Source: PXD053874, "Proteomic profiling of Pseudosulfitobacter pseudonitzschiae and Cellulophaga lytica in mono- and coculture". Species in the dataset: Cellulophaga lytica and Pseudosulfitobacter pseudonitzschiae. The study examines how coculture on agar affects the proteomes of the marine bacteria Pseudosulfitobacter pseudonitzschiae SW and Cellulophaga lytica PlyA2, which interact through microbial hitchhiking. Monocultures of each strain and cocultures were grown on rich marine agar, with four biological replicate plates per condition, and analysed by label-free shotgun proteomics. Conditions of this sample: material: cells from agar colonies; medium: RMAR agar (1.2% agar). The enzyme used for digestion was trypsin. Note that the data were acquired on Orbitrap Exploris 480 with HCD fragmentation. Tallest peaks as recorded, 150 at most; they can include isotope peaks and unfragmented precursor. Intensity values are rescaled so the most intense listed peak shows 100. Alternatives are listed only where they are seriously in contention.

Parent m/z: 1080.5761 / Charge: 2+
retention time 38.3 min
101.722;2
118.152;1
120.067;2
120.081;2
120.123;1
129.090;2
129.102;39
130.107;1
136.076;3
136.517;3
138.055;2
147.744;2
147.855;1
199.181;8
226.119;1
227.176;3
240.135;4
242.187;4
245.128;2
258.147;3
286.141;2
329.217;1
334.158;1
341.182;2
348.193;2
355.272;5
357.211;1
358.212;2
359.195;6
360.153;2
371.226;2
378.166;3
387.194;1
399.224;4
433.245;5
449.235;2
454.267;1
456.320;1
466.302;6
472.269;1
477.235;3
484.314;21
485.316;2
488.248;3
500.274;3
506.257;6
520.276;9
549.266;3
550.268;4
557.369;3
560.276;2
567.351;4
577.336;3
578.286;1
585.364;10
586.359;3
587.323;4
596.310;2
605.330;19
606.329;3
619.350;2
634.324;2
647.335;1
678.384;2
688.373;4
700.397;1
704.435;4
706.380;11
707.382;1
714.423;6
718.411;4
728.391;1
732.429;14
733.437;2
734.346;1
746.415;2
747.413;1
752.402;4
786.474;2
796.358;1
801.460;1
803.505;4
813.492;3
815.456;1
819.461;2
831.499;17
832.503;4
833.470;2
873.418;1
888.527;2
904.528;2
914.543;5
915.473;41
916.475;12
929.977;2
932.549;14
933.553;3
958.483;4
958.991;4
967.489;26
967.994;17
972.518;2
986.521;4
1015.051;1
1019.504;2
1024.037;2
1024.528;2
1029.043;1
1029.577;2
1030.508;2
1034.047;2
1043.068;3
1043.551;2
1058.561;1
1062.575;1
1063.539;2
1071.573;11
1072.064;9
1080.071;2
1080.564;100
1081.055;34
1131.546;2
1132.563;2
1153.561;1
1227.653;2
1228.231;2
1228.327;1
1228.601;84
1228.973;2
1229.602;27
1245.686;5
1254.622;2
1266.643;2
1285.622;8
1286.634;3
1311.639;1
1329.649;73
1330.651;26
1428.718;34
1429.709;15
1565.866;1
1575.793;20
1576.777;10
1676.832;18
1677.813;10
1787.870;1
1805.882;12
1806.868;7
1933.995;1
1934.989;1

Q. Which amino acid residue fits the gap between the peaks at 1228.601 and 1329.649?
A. Observed difference: 101.048. Matching residue: threonine (T). Residue mass: 101.048.

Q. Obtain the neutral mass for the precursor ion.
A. Taking the proton mass 1.00728 off the m/z and then multiplying by 2 gives 2159.138 Da.

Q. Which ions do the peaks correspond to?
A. y4 at 433.245, y5 +Y at 596.310, y6 +R at 752.402, y7 +Y at 915.473, y8 +D at 1030.508, y9 +T at 1131.546, y10 +P at 1228.601, y11 +T at 1329.649, y12 +V at 1428.718, y13 +F at 1575.793, y14 +T at 1676.832, y15 +E at 1805.882, y16 +K at 1933.995, y16^2+ at 967.489, y17^2+ +I at 1024.037, b2 +LI at 227.176, b3 +K at 355.272, b4 +E at 484.314, b5 +T at 585.364, b6 +F at 732.429, b7 +V at 831.499, b8 +T at 932.549, b11 +PTD at 1245.686, b16^2+ at 986.521, b17^2+ +L at 1043.068, y11-H2O at 1311.639, y15-H2O at 1787.870, y16-H2O^2+ at 958.483, b4-H2O at 466.302, b5-H2O at 567.351, b6-H2O at 714.423, b7-H2O at 813.492, b8-H2O at 914.543, b11-H2O at 1227.653, b17-H2O^2+ at 1034.047, a2 at 199.181, a4 at 456.320, a5 at 557.369, a6 at 704.435, a7 at 803.505, parent-H2O^2+ at 1071.573, internal KE-H2O at 240.135, internal IK at 242.187, internal PF at 245.128, internal KE at 258.147, internal KET-H2O at 341.182, internal TFV at 348.193, internal PFL at 358.212, internal KET at 359.195, internal ETF-H2O at 360.153, internal ETF at 378.166, internal VTPT at 399.224, internal ETFV at 477.235, internal PTDYRY at 796.358, imm(F) at 120.081, imm(Y) at 136.076, b4 13C at 485.316, b6 13C at 733.437, b7 13C at 832.503, y7 13C at 916.475, b8 13C at 933.553, y16-H2O^2+ 13C at 958.991, y16^2+ 13C at 967.994, y10 13C at 1229.602, y11 13C at 1330.651, y12 13C at 1429.709, y16 13C at 1934.989

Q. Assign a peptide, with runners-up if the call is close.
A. LIKETFVTPTDYRYPFLG
Reliability: high

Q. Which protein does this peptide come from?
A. L-glutamate gamma-semialdehyde dehydrogenase (Celly_0635, F0RB68, Cellulophaga lytica), residues 525 to 542.

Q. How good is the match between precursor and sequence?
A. Since the calculated m/z is 1080.5724, the error works out to +3.4 ppm.